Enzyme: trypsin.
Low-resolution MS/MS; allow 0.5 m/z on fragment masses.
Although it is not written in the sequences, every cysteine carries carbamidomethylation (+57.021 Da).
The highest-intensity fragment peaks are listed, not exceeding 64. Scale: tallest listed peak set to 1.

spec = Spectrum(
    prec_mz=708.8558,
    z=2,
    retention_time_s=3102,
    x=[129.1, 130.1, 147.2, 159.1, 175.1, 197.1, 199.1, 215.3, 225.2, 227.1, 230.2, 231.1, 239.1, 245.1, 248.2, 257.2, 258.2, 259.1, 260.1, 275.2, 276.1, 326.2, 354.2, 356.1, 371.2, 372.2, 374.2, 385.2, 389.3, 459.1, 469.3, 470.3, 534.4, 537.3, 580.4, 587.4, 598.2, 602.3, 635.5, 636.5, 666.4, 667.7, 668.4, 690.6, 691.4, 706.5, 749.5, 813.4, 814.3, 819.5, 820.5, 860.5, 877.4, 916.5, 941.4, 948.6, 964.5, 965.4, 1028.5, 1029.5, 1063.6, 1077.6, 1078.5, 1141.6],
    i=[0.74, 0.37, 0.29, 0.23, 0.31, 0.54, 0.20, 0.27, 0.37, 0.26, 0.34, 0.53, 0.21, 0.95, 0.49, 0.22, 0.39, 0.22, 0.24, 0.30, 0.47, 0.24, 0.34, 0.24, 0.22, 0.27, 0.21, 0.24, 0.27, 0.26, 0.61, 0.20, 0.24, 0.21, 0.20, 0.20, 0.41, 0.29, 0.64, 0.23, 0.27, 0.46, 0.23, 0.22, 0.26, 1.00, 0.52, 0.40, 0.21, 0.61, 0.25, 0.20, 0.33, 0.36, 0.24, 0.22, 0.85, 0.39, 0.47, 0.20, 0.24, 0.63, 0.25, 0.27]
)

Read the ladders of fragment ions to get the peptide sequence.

The 2+ precursor at m/z 708.8558 corresponds to a neutral mass of 1415.697 Da.

Reading from the C-terminal end, the y series starts at water plus a proton (19.018):
y1 147.2: +128.2 = K/Q
y2 275.2: +128.0 = K/Q
y4 534.4: +259.2 = possibly C(+57.02) + V, or K/Q + M (order not shown)
y5 635.5: +101.1 = T
y6 706.5: +71.0 = A
y7 819.5: +113.0 = L/I
y8 948.6: +129.1 = E
y9 1063.6: +115.0 = D
Intact peptide (MH+) less the final y ion: 353.1 = an unresolved gap

b series from the N-terminal end, starting value H+ (1.007):
b2 225.2: +224.2 = possibly H + S (order not shown)
b3 354.2: +129.0 = E
b4 469.3: +115.1 = D
b5 598.2: +128.9 = E

So far the sequence reads (224.2 Da)EDELAT(259.2 Da)(K/Q)(K/Q), with masses in place of the unread parts. Mass does not tell L from I, so L stands for either.

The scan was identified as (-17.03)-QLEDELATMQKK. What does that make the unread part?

224.2: (-17.03)-QL, 224.116 by calculation
259.2: MQ, 259.099 by calculation
Calculated mass 1415.697 Da; observed 1415.697 Da.

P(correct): 0.99
Labelled peaks:
- y1, 147.2
- y2, 275.2
- y4, 534.4
- y5, 635.5
- y6, 706.5
- y7, 819.5
- y8, 948.6
- y9, 1063.6
- b2, 225.2
- b3, 354.2
- b4, 469.3
- b5, 598.2
- y1-H2O, 129.1
- y2-H2O, 257.2
- b5-H2O, 580.4
- a2, 197.1
- a3, 326.2
- b4 M+1, 470.3
- y5 M+1, 636.5
- y7 M+1, 820.5